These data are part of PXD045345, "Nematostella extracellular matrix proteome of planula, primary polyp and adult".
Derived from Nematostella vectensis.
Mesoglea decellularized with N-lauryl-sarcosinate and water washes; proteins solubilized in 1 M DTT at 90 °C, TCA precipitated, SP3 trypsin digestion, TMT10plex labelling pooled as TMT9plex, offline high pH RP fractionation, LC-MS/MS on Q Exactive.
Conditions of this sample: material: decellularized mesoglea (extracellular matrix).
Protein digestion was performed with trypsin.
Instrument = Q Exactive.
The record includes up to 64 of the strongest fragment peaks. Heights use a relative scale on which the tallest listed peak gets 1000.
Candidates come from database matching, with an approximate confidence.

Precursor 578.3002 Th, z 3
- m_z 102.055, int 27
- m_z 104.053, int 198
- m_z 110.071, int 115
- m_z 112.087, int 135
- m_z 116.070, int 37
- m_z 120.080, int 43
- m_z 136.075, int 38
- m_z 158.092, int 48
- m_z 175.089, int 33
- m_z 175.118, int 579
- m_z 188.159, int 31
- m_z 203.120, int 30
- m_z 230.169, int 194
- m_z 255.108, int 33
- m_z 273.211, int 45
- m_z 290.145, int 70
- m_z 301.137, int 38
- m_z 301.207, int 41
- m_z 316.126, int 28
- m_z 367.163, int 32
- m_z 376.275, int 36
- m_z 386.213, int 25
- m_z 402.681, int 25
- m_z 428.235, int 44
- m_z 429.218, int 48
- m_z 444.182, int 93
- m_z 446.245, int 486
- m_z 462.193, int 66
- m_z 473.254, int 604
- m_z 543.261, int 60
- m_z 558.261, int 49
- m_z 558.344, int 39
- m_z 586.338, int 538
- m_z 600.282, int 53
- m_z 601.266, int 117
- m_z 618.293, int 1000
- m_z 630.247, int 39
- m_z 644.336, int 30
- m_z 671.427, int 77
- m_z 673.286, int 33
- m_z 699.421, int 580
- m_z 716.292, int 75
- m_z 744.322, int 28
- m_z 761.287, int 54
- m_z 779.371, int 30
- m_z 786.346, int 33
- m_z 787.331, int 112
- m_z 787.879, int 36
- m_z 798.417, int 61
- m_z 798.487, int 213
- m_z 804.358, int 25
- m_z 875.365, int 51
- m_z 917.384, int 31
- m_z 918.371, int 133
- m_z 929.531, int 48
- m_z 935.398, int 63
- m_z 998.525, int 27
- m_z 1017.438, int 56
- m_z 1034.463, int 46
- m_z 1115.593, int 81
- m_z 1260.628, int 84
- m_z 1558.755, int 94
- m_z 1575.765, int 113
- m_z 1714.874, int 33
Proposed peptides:
1. (tmt)-AGDLLVMADGDRDR - 99%
Mods: a TMT 6/10/11-plex tag on the N-terminus
Mass error: +0.6 ppm
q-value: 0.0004
Protein: Uncharacterized protein (NEMVEDRAFT_v1g245497, A7SIK0)
Residues: 257-270
Precursor neutral mass: 1731.879 Da
Order not shown by the fragments: G2-D3, G10-D11
Marked peaks: 175.118 is y1 | 290.145 is y2 | 446.245 is y3 | 618.293 is y5 | 367.163 is y6 2+ | 804.358 is y7 | 402.681 is y7 2+ | 935.398 is y8 | 1034.463 is y9 | 1260.628 is y11 | 301.207 is b1 | 473.254 is b3 | 586.338 is b4 | 699.421 is b5 | 798.487 is b6 | 929.531 is b7 | 1115.593 is b9 | 1558.755 is b13 | 158.092 is y1-NH3 | 428.235 is y3-H2O | 429.218 is y3-NH3 | 543.261 is y4-H2O | 600.282 is y5-H2O | 601.266 is y5-NH3 | 301.137 is y5-NH3 2+ | 716.292 is y6-NH3 | 786.346 is y7-H2O | 787.331 is y7-NH3 | 917.384 is y8-H2O | 918.371 is y8-NH3 | 1017.438 is y9-NH3 | 273.211 is a1 | 558.344 is a4 | 671.427 is a5 | 444.182 is int(DGDR) | 104.053 is immonium M | 112.087 is immonium R-NH3 | 230.169 is tag ion